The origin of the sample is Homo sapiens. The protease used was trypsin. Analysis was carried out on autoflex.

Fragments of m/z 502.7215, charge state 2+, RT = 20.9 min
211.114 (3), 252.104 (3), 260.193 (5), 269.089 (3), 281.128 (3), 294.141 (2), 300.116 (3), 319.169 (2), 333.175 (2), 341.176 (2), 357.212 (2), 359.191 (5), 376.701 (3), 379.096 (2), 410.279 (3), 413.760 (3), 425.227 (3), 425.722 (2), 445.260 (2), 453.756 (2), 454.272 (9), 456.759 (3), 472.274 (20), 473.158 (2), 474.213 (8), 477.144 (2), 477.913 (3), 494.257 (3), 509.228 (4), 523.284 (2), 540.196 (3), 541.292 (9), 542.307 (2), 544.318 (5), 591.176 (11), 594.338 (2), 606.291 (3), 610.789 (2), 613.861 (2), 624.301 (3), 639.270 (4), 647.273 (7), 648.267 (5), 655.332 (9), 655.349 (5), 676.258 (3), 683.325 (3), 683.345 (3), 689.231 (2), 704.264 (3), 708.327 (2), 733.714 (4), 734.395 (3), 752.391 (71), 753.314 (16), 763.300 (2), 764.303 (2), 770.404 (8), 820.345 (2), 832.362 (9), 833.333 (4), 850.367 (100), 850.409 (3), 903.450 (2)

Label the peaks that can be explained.
260.193: y2 +LK; 472.274: y4 +PD; 639.270: y5 +S[Phospho]; 753.314: y6 +N; 850.367: y7 +P; 474.213: y8++ +P; 357.212: y3-H2O; 541.292: y5-H3PO4; 655.332: y6-H3PO4; 752.391: y7-H3PO4; 832.362: y7-H2O; 833.333: y7-NH3; 376.701: y7-H3PO4++; 425.227: y8-H3PO4++; 647.273: b7-H3PO4; 591.176: int. PNS[Phospho]PD; 704.264: int. PNS[Phospho]PDL

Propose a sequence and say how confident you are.
#1 GPPNS[Phospho]PDLK (0.99)

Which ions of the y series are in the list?
y2, y4, y5, y6, y7 and y8.